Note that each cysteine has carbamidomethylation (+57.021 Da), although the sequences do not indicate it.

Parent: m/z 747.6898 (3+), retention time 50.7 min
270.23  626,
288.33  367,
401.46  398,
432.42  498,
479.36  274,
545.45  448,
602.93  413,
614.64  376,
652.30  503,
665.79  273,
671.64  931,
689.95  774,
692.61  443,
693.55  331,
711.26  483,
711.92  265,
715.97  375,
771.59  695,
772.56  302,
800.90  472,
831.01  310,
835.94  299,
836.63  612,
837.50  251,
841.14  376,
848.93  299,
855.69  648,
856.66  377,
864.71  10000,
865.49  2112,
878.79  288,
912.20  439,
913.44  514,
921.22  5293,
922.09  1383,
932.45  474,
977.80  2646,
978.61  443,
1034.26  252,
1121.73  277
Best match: SSLLLGEAEHSFGYCETGRK (0.90)
Mods: only the fixed ones; Chemical formula: C96H149N27O33S; Calculated monoisotopic mass: 2240.0532 Da; Mass error: -2.5 ppm; Explained intensity: 59%; Neutral mass: 2240.048 Da; Order not shown by the fragments: E7-E9, S11-G13, Y14-K20
Assigned peaks: 270.23 b3-H2O; 288.33 b3; 401.46 b4; 602.93 y10++; 671.64 y11++; 835.94 y14++; 864.71 y15++; 913.44 y7; 921.22 y16++; 977.80 y17++; 1034.26 y18++

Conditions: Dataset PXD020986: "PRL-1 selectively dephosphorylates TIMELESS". The specimen is from Drosophila melanogaster. The sample: strain: S2; material: cells, immunoprecipitated gel band. Proteolysis was carried out with trypsin. Fragmentation by CID; spectra measured on LTQ Orbitrap Elite. Low-resolution MS/MS; allow 0.5 m/z on fragment masses.